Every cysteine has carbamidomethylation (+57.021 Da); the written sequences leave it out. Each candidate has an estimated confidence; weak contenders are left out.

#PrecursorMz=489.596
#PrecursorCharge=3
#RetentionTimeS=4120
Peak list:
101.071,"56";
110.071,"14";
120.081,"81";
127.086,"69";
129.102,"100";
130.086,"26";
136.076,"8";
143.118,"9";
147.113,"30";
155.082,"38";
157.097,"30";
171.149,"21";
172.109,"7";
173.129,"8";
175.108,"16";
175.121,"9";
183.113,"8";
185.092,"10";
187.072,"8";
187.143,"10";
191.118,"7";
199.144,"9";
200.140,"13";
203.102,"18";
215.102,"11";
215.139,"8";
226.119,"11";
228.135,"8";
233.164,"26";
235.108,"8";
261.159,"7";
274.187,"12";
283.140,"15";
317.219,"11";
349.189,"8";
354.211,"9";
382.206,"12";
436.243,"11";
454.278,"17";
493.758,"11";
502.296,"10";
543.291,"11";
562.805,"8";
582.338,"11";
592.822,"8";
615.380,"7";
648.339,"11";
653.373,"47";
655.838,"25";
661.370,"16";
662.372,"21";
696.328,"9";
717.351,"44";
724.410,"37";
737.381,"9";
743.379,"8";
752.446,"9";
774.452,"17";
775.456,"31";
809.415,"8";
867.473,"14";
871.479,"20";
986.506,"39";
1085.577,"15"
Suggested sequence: GPQVVDFAAQHGLK
Confidence: secure
Modified residues: none
Chemical formula: C66H103N19O19
Theoretical neutral mass: 1465.7678 Da
Intensity explained: 64%
Backbone bonds with an ion: 11 of 13
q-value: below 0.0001
Residues the ladder does not order: G1-P2, G12-L13
Assigned peaks: 147.113 y1; 317.219 y3; 454.278 y4; 582.338 y5; 653.373 y6; 724.410 y7; 871.479 y8; 436.243 y8²⁺; 986.506 y9; 493.758 y9²⁺; 1085.577 y10; 543.291 y10²⁺; 592.822 y11²⁺; 155.082 b2; 283.140 b3; 382.206 b4; 743.379 b7; 129.102 y1-H2O; 130.086 y1-NH3; 648.339 y12-NH3²⁺; 127.086 a2; 354.211 a4; 171.149 VV-CO internal; 199.144 VV internal; 200.140 QV-CO internal; 215.102 VD internal; 226.119 PQ internal; 228.135 QV internal; 101.071 Imm-Q; 110.071 Imm-H; 120.081 Imm-F

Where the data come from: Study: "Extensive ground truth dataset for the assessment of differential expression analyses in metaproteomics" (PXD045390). Peptides were generated by digestion with trypsin. Note that the data were acquired on Orbitrap Exploris 480 with HCD fragmentation.